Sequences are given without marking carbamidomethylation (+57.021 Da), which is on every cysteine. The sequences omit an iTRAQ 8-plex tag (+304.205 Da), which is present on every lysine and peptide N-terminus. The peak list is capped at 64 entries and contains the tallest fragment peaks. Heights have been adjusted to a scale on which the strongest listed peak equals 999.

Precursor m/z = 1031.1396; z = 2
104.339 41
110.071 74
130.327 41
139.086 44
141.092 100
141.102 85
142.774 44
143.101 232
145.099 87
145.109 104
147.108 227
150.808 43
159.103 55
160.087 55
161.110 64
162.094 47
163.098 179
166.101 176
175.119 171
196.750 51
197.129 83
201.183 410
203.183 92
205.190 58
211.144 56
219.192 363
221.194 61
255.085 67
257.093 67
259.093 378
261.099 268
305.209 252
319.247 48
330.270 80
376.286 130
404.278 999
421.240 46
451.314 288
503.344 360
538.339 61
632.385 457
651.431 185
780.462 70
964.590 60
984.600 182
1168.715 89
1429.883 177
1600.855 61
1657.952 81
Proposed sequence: VVEPLAAIALELSK
Match confidence: 99%
Elemental formula: C81[13C]14H165N21[15N]2O26
Share of listed intensity explained: 45%
Bond coverage: 10 of 13
Peaks accounted for: int. PL (211.144), intact tag (305.209), a1 (376.286), b1 (404.278), y1 (451.314), b2 (503.344), y2 (538.339), b3 (632.385), y3 (651.431), y4 (780.462), y6 (964.590), b7 (984.600), b9 (1168.715), y11 (1429.883)

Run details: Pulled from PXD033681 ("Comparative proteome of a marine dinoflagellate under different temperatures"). Sample species: Prorocentrum donghaiense. Recorded for this sample: material: cells; medium: K medium in filtered seawater (30 psu); itraq mix: 19, 22, 25 and 28 °C, two biological replicates each. The protease used was trypsin. MS2 spectra: HCD, acquired on Q Exactive.